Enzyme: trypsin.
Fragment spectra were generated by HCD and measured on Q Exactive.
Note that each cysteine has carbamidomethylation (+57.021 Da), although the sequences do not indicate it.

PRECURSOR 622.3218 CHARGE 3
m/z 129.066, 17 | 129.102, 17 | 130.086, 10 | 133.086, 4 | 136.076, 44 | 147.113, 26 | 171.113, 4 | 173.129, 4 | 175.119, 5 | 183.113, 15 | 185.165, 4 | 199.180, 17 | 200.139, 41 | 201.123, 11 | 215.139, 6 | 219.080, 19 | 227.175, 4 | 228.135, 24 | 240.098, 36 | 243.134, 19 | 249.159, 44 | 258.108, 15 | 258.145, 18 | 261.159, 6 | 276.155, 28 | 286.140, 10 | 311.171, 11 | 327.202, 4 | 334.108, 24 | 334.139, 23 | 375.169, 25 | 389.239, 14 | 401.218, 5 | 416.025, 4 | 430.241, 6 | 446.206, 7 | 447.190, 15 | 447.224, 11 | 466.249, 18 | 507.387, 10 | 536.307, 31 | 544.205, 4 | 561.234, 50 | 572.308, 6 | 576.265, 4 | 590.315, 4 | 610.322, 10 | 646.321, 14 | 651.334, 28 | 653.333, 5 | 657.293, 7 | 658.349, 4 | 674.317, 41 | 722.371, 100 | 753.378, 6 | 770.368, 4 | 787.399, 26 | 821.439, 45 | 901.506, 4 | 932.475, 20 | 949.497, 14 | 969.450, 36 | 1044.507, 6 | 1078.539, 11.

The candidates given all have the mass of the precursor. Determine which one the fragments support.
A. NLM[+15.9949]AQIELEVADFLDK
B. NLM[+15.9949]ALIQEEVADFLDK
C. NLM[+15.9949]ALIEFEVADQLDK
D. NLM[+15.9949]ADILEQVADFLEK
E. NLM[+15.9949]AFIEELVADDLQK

D
Matched b and y ions: 4 for A, 4 for B, 4 for C, 16 for D and 5 for E.

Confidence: 0.99
Interpreted peaks:
ion	m/z
y_1	147.113
y_2	276.155
y_3	389.239
y_4	536.307
y_5	651.334
y_6	722.371
y_7	821.439
y_8	949.497
y_9	1078.539
b_2	228.135
b_3	375.169
b_4	446.206
b_5	561.234
b_6	674.317
b_7	787.399
b_9	1044.507
y_1-18	129.102
y_1-17	130.086
y_2-18	258.145
y_8-17	932.475
y_8-18(2+)	466.249
b_3-64	311.171
b_5-17	544.205
b_6-64	610.322
b_6-17	657.293
b_7-17	770.368
a_2	200.139
a_6	646.321
internal VA	171.113
internal IL-28	199.180
internal LE-28	215.139
internal M[+15.9949]A	219.080
internal IL	227.175
internal EQ-18	240.098
internal LE	243.134
internal EQ	258.108
internal FL	261.159
internal VAD	286.140
internal M[+15.9949]AD	334.108
internal ADF	334.139
internal LM[+15.9949]AD	447.190
internal ADFL	447.224